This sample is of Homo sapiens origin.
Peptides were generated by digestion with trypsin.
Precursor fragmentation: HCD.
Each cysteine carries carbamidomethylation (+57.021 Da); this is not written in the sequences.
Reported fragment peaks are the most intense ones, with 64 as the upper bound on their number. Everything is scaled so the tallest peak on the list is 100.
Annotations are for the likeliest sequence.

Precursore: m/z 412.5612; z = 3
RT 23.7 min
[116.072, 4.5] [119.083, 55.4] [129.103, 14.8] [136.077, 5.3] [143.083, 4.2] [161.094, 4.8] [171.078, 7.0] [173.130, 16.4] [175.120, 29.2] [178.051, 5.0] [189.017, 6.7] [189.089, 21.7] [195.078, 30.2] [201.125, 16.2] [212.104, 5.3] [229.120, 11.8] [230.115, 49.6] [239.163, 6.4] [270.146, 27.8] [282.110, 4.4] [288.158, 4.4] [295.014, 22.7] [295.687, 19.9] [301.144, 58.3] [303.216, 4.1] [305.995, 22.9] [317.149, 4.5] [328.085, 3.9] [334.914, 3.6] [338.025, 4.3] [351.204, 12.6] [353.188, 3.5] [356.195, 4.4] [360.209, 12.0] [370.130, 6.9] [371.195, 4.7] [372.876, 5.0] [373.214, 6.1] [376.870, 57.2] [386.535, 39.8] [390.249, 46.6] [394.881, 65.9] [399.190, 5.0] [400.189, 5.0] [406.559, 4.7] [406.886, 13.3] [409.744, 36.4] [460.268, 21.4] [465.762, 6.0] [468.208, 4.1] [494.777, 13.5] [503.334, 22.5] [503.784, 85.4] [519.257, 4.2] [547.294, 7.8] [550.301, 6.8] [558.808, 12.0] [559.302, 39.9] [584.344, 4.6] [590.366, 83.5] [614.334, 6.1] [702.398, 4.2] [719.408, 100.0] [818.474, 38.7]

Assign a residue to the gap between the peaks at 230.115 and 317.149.
The spacing comes out at 87.034. That corresponds to serine (S), residue mass 87.032.

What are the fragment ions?
175.120 = y1 +R, 303.216 = y2 +K, 390.249 = y3 +S, 503.334 = y4 +L, 590.366 = y5 +S, 295.687 = y5(2+), 719.408 = y6 +E, 360.209 = y6(2+), 818.474 = y7 +V, 409.744 = y7(2+), 460.268 = y8(2+) +T, 503.784 = y9(2+) +S, 230.115 = b2 +TQ, 317.149 = b3 +S, 351.204 = y6-H2O(2+), 494.777 = y9-H2O(2+), 558.808 = y10-H2O(2+), 559.302 = y10-NH3(2+), 212.104 = b2-H2O, 400.189 = b4-H2O, 406.559 = prec-H2O(3+), 406.886 = prec-NH3(3+), 161.094 = internal ST-CO, 171.078 = internal ST-H2O, 173.130 = internal TV-CO, 189.089 = internal ST, 201.125 = internal TV, 229.120 = internal VE, 270.146 = internal STV-H2O, 288.158 = internal STV

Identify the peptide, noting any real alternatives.
TQSTVESLSKR, high